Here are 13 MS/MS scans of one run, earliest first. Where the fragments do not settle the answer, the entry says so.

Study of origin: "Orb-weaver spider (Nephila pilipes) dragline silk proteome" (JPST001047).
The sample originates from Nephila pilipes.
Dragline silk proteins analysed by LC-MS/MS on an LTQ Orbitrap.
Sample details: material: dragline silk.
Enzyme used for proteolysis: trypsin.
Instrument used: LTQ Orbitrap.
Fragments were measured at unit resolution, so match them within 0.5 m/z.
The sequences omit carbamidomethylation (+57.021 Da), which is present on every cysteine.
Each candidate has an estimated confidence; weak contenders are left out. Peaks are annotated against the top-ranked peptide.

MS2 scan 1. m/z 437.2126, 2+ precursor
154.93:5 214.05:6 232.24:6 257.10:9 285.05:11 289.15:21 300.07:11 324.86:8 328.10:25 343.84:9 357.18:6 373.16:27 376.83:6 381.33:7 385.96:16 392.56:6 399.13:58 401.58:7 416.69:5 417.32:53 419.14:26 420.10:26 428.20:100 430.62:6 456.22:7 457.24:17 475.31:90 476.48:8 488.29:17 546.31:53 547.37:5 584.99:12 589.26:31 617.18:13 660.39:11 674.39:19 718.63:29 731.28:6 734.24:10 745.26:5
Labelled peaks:
y2 +GR 232.24
y3 +G 289.15
y5 +GE 475.31
y6 +A 546.31
y7 +A 617.18
y8 +G 674.39
y9 +A 745.26
y9++ 373.16
b4 257.10
b5 +A 328.10
b6 +A 399.13
b7 +G 456.22
y2-H2O 214.05
y5-H2O 457.24
b6-H2O 381.33
parent-H2O++ 428.20
y5 isotope 476.48
y6 isotope 547.37
Suggested sequence: GAAGAAGEGGR - 99%

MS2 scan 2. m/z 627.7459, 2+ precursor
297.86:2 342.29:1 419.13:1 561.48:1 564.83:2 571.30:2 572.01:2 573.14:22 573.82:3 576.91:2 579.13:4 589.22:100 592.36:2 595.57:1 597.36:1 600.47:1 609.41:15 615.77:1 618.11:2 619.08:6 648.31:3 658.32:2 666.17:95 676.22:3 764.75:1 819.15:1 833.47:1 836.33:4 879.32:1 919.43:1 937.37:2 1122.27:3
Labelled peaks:
y4 419.13
y5 +C 579.13
y6 +S 666.17
b5 589.22
b6 +S 676.22
b7 +C 836.33
b5-H2O 571.30
Suggested sequence: NTCNVSCTGQN - 99%

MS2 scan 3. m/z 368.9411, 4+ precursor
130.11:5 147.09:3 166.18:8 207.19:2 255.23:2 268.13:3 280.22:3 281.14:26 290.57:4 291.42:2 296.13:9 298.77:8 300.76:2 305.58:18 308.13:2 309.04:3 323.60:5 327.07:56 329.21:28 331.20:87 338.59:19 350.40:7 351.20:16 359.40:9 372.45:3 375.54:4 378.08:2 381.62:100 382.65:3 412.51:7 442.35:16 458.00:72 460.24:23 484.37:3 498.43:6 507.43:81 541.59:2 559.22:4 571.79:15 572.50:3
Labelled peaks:
y1 +K 147.09
y3 +PS 331.20
y4 +E 460.24
y5 +V 559.22
b8++ 458.00
b8+++ 305.58
b9++ +V 507.43
b9+++ 338.59
b10++ +E 571.79
b10+++ 381.62
y1-NH3 130.11
y4-H2O 442.35
y6-H2O++ 351.20
b6++ or a3 329.21
Suggested sequence: LKDKN[+0.9840]GPCVEPSK - 90%

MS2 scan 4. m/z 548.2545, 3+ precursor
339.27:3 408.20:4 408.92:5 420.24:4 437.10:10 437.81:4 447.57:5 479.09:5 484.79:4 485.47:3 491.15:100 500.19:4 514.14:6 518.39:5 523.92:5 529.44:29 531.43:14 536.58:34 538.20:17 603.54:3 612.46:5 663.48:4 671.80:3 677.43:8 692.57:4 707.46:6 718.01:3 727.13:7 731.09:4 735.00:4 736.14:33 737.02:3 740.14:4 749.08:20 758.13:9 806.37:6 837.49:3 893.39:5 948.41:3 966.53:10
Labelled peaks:
y3 +CLK 420.24
y5 +KE 677.43
y6 +E 806.37
y7 +S 893.39
y11++ 707.46
y12++ +G 736.14
y13+++ +N[+0.9840] 529.44
b5 500.19
b6 +Y 663.48
b8 +SS 837.49
b9 +E 966.53
b11++ +KE 612.46
b13++ +CL 749.08
y4-H2O 531.43
b9-H2O 948.41
y8++ or y12+++ 491.15
Suggested sequence: GN[+0.9840]GNRYSSEKECLK - 90%; GNGN[+0.9840]RYSSEKECLK - 5%
These differ only in where the modification sits.

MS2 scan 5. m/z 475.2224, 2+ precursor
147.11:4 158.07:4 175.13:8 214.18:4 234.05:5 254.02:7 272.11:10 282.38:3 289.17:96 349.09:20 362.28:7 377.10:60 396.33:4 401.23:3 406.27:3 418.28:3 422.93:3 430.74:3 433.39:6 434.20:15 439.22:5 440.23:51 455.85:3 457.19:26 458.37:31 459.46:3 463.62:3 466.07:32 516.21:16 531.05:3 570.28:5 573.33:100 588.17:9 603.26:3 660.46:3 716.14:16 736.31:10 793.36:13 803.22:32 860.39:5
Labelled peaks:
y2 +GA 147.11
y3 +S 234.05
y5 +GA 362.28
y7 +PG 516.21
y8 +G 573.33
y9 +Y 736.31
y10 +G 793.36
b3 +GVG 214.18
b4 +Y 377.10
b5 +G 434.20
b6 +P 531.05
b7 +G 588.17
b9 +GA 716.14
b10 +S 803.22
b11 +G 860.39
y6-H2O 401.23
b7-H2O 570.28
a4 349.09
a5 406.27
parent-H2O++ 466.07
Suggested sequence: GVGYGPGGASGA - 99%

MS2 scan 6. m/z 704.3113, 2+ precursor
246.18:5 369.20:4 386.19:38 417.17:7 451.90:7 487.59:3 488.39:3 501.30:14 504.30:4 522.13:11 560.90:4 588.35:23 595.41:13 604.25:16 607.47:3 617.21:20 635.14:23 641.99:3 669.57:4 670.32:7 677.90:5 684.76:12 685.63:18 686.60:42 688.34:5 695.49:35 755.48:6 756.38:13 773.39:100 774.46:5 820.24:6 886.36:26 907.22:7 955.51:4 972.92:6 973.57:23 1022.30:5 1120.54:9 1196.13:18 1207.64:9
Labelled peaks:
y4 386.19
y5 +D 501.30
y6 +S 588.35
y8 +AN 773.39
y9 +I 886.36
y10 +S 973.57
y10++ 487.59
y11 +F 1120.54
y11++ 560.90
y12 +S 1207.64
y12++ 604.25
b5 522.13
b6 +I 635.14
b8 +AN 820.24
b10 +SD 1022.30
y4-NH3 369.20
y8-H2O 755.48
y8-NH3 756.38
y10-H2O 955.51
y12-H2O++ 595.41
b4-H2O 417.17
b5-H2O 504.30
b6-H2O 617.21
b7-H2O 688.34
a6 607.47
parent-H2O++ 695.49
y8 isotope 774.46
Suggested sequence: AESFSIANSDGN[-17.0265]GR - 65%

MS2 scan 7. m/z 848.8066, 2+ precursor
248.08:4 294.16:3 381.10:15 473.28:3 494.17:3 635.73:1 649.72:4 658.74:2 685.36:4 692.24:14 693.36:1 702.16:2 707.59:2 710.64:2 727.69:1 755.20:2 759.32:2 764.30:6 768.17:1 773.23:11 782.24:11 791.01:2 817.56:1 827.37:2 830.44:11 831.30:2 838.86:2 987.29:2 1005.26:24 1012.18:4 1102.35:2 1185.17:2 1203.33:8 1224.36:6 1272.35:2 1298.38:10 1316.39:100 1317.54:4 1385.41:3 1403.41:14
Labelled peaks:
y2 +CD 294.16
y3 +S 381.10
y4 +I 494.17
y6 +PT 692.24
y8 +CC 1012.18
y10 +PD 1224.36
b4 473.28
b6 +PD 685.36
b8 +CC 1005.26
b9 +P 1102.35
b10 +T 1203.33
b11 +I 1316.39
b11++ 658.74
b12 +S 1403.41
b7-H2O 827.37
b8-H2O 987.29
b10-H2O 1185.17
b11-H2O 1298.38
b12-H2O 1385.41
b13-H2O++ 773.23
b13++ or y13-H2O++ 782.24
y6 isotope 693.36
b11 isotope 1317.54
Suggested sequence: N[+0.9840]GHYPDCCPTISCD - 98%

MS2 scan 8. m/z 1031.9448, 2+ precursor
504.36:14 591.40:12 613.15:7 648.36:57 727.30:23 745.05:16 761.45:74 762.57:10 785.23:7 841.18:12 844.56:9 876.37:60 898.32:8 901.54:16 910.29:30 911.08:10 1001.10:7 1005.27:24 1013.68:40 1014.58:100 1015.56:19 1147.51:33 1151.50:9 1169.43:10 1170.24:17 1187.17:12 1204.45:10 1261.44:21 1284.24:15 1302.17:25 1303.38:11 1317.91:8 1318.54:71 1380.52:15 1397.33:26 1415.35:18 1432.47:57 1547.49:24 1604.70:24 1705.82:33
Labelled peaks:
y6 504.36
y7 +S 591.40
y8 +G 648.36
y9 +L 761.45
y10 +D 876.37
y13 +N[+0.9840]GV 1147.51
y14 +G 1204.45
y15 +G 1261.44
y16 +G 1318.54
y18 +NN[+0.9840] 1547.49
y19 +G 1604.70
y20 +T 1705.82
y21++ +N 910.29
b7 745.05
b15 1415.35
y20-H2O++ 844.56
y21-H2O++ 901.54
b6-NH3 613.15
b7-H2O 727.30
b8-NH3 785.23
b9-H2O 841.18
b10-H2O 898.32
b13-H2O 1169.43
b15-H2O 1397.33
y9 isotope 762.57
Suggested sequence: GWNTGNN[+0.9840]GGGN[+0.9840]GVDLGSGSGGAR - 70%; GWNTGN[+0.9840]NGGGN[+0.9840]GVDLGSGSGGAR - 30%
These differ only in where the modification sits.

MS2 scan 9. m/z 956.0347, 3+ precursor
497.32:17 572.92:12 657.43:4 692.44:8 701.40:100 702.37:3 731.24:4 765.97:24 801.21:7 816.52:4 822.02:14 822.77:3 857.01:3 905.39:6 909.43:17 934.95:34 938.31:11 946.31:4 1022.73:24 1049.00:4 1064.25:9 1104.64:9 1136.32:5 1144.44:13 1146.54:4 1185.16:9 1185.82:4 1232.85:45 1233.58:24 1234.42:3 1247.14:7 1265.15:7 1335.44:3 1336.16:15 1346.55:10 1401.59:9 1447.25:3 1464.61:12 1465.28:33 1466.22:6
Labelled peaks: -
Suggested sequence: no reliable match

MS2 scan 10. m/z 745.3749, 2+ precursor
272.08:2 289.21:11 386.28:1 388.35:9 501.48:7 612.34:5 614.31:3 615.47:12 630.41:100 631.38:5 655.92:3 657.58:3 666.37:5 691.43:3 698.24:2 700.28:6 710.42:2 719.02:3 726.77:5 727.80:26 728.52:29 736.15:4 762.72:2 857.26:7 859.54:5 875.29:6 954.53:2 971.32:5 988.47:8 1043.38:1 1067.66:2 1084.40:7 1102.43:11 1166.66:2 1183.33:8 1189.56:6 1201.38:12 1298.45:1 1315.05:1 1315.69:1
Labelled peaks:
y2 +NR 289.21
y4 +LV 501.48
y5 +N 615.47
y6 +L 728.52
y7 +M 859.54
y8 +E 988.47
y10 +SN 1189.56
y11++ +A 630.41
y12++ +A 666.37
b9 875.29
b12 +NLV 1201.38
b13 +N 1315.69
y6-H2O 710.42
y12-H2O++ 657.58
b7-NH3 614.31
b9-H2O 857.26
y3 or b5 388.35
b11 or y9 1102.43
Suggested sequence: SAAASNEMLNLVNR - 99%

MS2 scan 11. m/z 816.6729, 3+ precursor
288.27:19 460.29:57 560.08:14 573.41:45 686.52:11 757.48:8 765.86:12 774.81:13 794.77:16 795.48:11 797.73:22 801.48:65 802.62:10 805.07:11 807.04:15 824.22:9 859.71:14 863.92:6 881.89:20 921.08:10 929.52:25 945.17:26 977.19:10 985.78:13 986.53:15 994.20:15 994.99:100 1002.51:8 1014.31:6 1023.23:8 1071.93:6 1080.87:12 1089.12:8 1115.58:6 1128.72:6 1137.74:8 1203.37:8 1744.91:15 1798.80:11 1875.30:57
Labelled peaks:
y2 +LR 288.27
y4 +GD 460.29
y5 +L 573.41
y6 +I 686.52
y7 +D 801.48
y10 +NNV 1128.72
y14++ 794.77
y17++ +N[+0.9840]GQ 945.17
y18++ +D 1002.51
b14++ 774.81
b15++ +V 824.22
b16++ +D 881.89
b18++ +IL 994.99
b19++ +G 1023.23
b20++ +D 1080.87
b21++ +L 1137.74
b14-H2O++ 765.86
b17-H2O++ 929.52
b19-H2O++ 1014.31
b20-H2O++ 1071.93
y7 isotope 802.62
Suggested sequence: DNQSDN[+0.9840]GQDDN[+0.9840]DNNVDILGDLR - 25%; DNQSDN[+0.9840]GQDDNDN[+0.9840]NVDILGDLR - 10%; DNQSDNGQDDN[+0.9840]DN[+0.9840]NVDILGDLR - 10%; DNQSDNGQDDNDN[+0.9840]N[+0.9840]VDILGDLR - 10%
These differ only in where the modification sits.

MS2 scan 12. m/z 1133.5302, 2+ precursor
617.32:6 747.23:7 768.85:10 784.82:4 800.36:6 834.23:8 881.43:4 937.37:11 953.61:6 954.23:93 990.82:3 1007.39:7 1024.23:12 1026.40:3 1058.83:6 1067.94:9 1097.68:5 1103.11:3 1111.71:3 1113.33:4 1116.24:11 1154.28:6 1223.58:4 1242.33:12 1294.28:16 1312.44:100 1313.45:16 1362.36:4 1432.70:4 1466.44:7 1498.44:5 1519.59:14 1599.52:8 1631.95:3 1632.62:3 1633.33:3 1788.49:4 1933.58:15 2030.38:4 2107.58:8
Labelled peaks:
y9 954.23
y11 +TV 1154.28
y14 +DYS 1519.59
y15 +I 1632.62
y17 +GV 1788.49
b7 747.23
b12 1312.44
b14 +GE 1498.44
b15 +T 1599.52
b18 +NGY 1933.58
y9-NH3 937.37
b6-NH3 617.32
b9-H2O 1007.39
b12-H2O 1294.28
a8 834.23
b12 isotope 1313.45
Suggested sequence: YSNIGVIDYSTVGETNGYLSN - 90%

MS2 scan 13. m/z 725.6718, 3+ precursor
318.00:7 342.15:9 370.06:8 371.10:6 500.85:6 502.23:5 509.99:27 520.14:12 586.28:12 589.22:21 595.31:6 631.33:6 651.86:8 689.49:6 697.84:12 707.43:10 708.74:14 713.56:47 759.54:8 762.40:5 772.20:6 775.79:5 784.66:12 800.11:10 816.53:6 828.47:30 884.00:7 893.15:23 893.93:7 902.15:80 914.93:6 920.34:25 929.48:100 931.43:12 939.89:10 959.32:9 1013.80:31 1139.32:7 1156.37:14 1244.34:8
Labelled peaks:
y6 589.22
y8 +GL 759.54
y9 +G 816.53
y10 +N[+0.9840] 931.43
y11++ +S 509.99
y15++ 697.84
y17++ +GF 800.11
y18++ +G 828.47
y20++ +N[+0.9840]S 929.48
b3 +GFL 318.00
b5 +N[+0.9840]S 520.14
b13 1244.34
b15++ +N[+0.9840]G 708.74
y11-H2O++ 500.85
y14-H2O++ 631.33
y16-H2O++ 762.40
y20-H2O++ 920.34
b5-H2O 502.23
b12-H2O 1139.32
b17-H2O++ 784.66
Suggested sequence: GFLN[+0.9840]SGGFDGGFSN[+0.9840]GGLNTGGLK - 85%